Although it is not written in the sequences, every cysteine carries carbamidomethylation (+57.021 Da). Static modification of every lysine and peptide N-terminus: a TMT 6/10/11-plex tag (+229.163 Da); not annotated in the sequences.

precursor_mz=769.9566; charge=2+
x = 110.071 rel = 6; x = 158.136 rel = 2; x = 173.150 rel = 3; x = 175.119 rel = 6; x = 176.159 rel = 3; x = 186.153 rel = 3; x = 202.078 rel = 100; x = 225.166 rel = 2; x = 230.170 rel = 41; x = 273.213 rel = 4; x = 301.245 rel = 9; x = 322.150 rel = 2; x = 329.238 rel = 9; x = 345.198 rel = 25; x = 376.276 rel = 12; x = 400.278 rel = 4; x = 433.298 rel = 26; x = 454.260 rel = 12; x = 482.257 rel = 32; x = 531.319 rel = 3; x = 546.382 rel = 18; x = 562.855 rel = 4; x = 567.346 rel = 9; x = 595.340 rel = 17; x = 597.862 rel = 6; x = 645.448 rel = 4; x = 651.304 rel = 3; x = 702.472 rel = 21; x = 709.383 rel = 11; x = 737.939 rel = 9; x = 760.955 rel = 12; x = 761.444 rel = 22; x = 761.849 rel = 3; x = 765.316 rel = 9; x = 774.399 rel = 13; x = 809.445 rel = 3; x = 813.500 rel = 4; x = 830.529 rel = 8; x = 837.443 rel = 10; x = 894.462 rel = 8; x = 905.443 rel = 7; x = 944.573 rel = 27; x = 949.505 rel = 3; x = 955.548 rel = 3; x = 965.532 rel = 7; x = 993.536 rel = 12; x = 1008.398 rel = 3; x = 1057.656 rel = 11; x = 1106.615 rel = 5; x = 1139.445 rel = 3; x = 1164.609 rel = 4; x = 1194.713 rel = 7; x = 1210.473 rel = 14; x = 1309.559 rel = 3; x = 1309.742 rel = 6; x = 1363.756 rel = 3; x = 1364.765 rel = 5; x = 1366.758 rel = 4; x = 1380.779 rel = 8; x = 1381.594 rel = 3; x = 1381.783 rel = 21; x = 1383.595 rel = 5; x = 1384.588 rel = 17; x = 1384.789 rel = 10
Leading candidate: DHINQGVIGK, 0.99
Modified residues: only the fixed ones
Chemical formula: C62[13C]8H117N17[15N]2O19
Precursor error: +0.3 ppm
Cleavages seen: 9 of 9
What each peak is: 110.071 [Imm-H]; 230.170 [cleaved tag]; 345.198 [b1]; 376.276 [y1]; 433.298 [y2]; 454.260 [a2]; 482.257 [b2]; 546.382 [y3]; 567.346 [a3]; 595.340 [b3]; 597.862 [y9²⁺]; 645.448 [y4]; 702.472 [y5]; 709.383 [b4]; 760.955 [prec-H2O²⁺]; 761.444 [prec-NH3²⁺]; 809.445 [a5]; 813.500 [y6-NH3]; 830.529 [y6]; 837.443 [b5]; 894.462 [b6]; 944.573 [y7]; 965.532 [a7]; 993.536 [b7]; 1057.656 [y8]; 1106.615 [b8]; 1194.713 [y9]

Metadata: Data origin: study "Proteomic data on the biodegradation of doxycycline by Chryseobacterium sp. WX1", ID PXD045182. The sample under study is from Chryseobacterium sp. P567. Sample details: strain: WX1; material: cells; time: 24 h; medium: doxycycline degradation medium. Protein digestion was performed with trypsin. Fragmentation: HCD; instrument: Orbitrap Exploris 480.